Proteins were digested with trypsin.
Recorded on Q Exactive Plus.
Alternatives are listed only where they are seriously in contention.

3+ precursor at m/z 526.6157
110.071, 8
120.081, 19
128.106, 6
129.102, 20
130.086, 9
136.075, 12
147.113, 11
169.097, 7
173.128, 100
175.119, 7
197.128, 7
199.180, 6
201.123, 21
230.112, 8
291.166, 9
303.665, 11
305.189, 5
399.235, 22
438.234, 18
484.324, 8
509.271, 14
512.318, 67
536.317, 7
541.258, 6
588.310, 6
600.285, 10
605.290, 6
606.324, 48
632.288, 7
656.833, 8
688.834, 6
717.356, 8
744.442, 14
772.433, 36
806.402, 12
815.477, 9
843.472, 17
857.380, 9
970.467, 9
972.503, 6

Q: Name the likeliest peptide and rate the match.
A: RIELPYAEPAFGSK (near certain)

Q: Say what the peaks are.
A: b4 = 512.32, y6 = 606.32, b6 = 772.43, b3 = 399.24, y1-H2O = 129.10, Imm-F = 120.08, y4 = 438.23, b7 = 843.47, a6 = 744.44, y5 = 509.27, y8 = 806.40, Imm-Y = 136.08, y1 = 147.11, y6^2+ = 303.67, y3 = 291.17, y1-NH3 = 130.09, a7 = 815.48, y7-H2O = 717.36, a4 = 484.32, int(PA) = 169.10, y6-H2O = 588.31, b5^2+ = 305.19

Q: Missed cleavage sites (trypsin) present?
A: Number missed: 1, directly after R1.

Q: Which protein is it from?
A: Putative pre-mRNA-splicing factor ATP-dependent RNA helicase DHX32 (Dhx32, Q8BZS9), residues 598 to 611.

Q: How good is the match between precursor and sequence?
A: By calculation the m/z is 526.6156, which means an error of +0.2 ppm.

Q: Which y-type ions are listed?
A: y1, y3, y4, y5, y6 and y8.